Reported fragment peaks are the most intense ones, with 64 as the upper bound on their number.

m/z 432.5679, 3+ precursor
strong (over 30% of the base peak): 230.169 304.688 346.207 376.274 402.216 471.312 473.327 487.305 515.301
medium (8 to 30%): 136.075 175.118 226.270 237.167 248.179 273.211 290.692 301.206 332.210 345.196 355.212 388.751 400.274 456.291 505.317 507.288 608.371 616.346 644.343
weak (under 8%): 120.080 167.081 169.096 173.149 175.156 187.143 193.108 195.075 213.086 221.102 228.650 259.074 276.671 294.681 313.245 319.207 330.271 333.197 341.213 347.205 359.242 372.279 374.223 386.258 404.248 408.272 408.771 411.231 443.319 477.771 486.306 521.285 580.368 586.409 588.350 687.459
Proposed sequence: [TMT6plex]-DGLEM[Oxidation]EK[TMT6plex]
Conf.: 99%
Mods: a TMT 6/10/11-plex tag on the N-terminus, oxidation on M5 and a TMT 6/10/11-plex tag on K7 | Molecular formula: C49[13C]8H96N10[15N]2O19S | Theoretical neutral mass: 1294.6844 Da | Precursor mass error: -2.0 ppm | Bonds covered: 6 of 6 | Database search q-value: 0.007 | Source protein: Translationally-controlled tumor protein (TPT1, P13693) | Species: Homo sapiens | Order not fixed by the main ion series: none
Fragment matches: 376.274 y1 | 505.317 y2 | 345.196 b1 | 402.216 b2 | 515.301 b3 | 644.343 b4 | 588.350 y3-CH4SO | 374.223 a2 | 487.305 a3 | 616.346 a4 | 230.169 whole tag

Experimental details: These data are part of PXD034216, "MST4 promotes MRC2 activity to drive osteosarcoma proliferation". Sample source (organism): Homo sapiens. Sample details: strain: SaOS-2; material: osteosarcoma cells; tmt mix: MST4 overexpression and empty vector control, three replicates each. Digestion protease: trypsin. Acquisition: HCD on Orbitrap Fusion.